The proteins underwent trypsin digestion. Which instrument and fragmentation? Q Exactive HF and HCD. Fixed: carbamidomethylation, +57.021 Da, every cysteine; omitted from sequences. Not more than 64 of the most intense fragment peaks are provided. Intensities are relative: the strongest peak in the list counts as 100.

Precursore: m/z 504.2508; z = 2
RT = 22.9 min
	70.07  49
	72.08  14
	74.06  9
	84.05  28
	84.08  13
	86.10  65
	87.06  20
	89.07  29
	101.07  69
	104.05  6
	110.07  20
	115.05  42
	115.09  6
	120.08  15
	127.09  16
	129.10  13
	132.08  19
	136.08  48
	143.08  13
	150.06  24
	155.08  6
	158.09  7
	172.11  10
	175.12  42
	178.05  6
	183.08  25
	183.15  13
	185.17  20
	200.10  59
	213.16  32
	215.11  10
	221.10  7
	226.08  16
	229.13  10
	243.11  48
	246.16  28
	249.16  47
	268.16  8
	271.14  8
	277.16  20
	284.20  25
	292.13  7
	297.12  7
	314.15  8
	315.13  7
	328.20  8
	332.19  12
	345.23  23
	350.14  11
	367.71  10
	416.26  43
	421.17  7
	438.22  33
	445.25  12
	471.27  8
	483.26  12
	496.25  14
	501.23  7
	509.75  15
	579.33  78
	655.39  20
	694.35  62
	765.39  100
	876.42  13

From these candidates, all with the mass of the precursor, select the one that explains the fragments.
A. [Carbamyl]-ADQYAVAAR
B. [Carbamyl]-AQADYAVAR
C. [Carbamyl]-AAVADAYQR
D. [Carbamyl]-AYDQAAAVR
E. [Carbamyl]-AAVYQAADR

[Carbamyl]-AQADYAVAR, choice B. The matched b and y ions number 4 for A, 10 for B, 2 for C, 4 for D and 2 for E.

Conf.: 85%
Fragment matches:
175.12,y1 +R
246.16,y2 +A
345.23,y3 +V
416.26,y4 +A
579.33,y5 +Y
694.35,y6 +D
765.39,y7 +A
115.05,b1 +[Carbamyl]-A
243.11,b2 +Q
314.15,b3 +A
158.09,y1-NH3
229.13,y2-NH3
328.20,y3-NH3
876.42,y8-NH3
438.22,y8-H2O++
226.08,b2-NH3
297.12,b3-NH3
87.06,a1
215.11,a2
172.11,int. QA-CO
200.10,int. QA
315.13,int. QAD
350.14,int. ADY
421.17,int. ADYA
72.08,immonium V
84.05,immonium Q-NH3
101.07,immonium Q
136.08,immonium Y